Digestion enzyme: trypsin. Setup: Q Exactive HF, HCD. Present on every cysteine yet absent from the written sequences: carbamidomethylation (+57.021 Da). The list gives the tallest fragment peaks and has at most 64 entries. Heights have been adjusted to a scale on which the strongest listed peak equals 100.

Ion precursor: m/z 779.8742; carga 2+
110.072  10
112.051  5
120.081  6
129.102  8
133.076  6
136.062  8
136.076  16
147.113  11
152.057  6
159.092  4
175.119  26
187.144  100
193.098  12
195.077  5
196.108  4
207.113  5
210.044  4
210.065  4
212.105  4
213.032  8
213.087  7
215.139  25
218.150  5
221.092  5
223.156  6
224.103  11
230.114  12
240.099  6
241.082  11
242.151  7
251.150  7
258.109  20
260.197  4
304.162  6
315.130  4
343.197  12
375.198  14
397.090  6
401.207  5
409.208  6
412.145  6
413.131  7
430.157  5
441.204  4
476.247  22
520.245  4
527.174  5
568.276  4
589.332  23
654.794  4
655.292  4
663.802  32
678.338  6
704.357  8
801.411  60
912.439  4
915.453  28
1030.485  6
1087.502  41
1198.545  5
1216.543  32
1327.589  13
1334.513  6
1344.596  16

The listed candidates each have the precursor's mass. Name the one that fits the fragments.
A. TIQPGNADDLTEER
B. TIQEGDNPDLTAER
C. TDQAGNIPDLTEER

B: TIQEGDNPDLTAER.

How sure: 0.99
Peak annotations:
  175.119 y1
  304.162 y2
  375.198 y3
  476.247 y4
  589.332 y5
  704.357 y6
  801.411 y7
  401.207 y7^2+
  915.453 y8
  1030.485 y9
  1087.502 y10
  1216.543 y11
  1344.596 y12
  215.139 b2
  343.197 b3
  1198.545 y11-H2O
  663.802 y12-H2O^2+
  187.144 a2
  212.105 int NP
  213.087 int PD
  230.114 int QE-CO
  240.099 int QE-H2O
  242.151 int IQ
  258.109 int QE
  315.130 int QEG
  430.157 int QEGD